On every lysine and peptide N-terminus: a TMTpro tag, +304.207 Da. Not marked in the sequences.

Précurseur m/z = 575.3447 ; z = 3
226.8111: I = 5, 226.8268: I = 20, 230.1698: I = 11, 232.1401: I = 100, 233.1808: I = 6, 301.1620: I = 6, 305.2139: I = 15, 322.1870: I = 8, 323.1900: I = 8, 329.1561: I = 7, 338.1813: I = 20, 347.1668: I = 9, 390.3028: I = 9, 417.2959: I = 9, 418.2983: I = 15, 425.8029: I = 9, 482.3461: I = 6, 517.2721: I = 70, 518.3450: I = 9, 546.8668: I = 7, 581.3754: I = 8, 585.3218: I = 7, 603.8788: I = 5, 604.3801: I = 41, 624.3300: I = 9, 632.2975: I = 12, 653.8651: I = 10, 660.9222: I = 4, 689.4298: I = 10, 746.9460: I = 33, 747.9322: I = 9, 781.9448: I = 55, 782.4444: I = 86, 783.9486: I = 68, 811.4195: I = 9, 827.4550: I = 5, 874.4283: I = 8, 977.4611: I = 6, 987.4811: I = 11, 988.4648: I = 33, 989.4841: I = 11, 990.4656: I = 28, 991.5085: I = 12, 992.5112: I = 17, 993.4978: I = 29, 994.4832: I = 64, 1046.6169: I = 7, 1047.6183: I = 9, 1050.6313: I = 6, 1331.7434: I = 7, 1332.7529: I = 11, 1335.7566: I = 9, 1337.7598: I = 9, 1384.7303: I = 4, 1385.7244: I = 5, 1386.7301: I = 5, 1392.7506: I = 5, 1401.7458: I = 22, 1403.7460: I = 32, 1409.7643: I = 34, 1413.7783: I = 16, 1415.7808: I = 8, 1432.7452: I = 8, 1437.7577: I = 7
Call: IKIEDLGN[Deamidated]GR [0.99]
Modifications: deamidation on N8
Elemental formula: C63[13C]14H132N16[15N]4O23
Precursor error: -0.2 ppm
Matched intensity: 32%
Backbone bonds with an ion: 8 of 9
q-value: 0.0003
Precursor neutral mass: 1723.012 Da
Order taken from the database: G9-R10
Peak annotations: 232.14 -> y2, 347.17 -> y3, 517.27 -> y5, 632.30 -> y6, 874.43 -> y8, 653.87 -> y9++, 418.30 -> b1, 425.80 -> b2++, 482.35 -> b3++, 546.87 -> b4++, 604.38 -> b5++, 660.92 -> b6++, 689.43 -> b7++, 746.95 -> b8++, 329.16 -> y3-H2O, 390.30 -> a1, 305.21 -> tag ion

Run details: Peptides were generated by digestion with trypsin. Instrument = Orbitrap Fusion Lumos.